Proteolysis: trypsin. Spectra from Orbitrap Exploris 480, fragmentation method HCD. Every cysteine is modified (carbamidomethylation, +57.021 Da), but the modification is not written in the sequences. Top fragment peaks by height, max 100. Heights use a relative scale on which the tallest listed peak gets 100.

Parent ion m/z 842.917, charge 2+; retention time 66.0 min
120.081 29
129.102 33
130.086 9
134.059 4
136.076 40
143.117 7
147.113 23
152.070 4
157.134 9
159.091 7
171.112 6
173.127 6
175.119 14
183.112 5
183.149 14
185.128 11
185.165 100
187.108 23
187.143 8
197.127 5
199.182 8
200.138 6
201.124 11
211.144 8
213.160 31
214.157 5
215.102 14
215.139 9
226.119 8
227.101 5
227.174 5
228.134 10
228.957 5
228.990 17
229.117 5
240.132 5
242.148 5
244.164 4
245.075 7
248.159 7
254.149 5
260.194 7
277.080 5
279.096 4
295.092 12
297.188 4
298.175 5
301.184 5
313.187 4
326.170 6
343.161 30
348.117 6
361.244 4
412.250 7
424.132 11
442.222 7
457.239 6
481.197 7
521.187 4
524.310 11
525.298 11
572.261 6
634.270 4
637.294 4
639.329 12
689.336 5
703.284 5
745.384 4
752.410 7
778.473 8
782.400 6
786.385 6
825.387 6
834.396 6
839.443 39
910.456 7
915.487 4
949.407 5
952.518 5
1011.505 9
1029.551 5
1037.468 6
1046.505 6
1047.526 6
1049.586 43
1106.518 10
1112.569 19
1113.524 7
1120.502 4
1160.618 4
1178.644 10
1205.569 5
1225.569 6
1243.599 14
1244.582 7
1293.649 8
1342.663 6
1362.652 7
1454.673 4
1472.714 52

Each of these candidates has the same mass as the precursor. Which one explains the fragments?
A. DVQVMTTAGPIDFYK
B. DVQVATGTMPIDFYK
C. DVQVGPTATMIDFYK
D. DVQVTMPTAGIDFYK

DVQVMTTAGPIDFYK (A). Ion matches (b and y): 13 for A, 9 for B, 8 for C and 9 for D.

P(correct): 99%
Peaks accounted for:
120.081	F immonium
129.102	y1-H2O
130.086	y1-NH3
136.076	Y immonium
147.113	y1
187.108	a2
215.102	b2
226.119	int AGP
326.170	int PID
343.161	b3
442.222	b4
457.239	y3
572.261	y4
782.400	y6
834.396	precursor-NH3 2+
839.443	y7
910.456	y8
1011.505	y9
1112.569	y10
1225.569	y11-H2O
1243.599	y11
1342.663	y12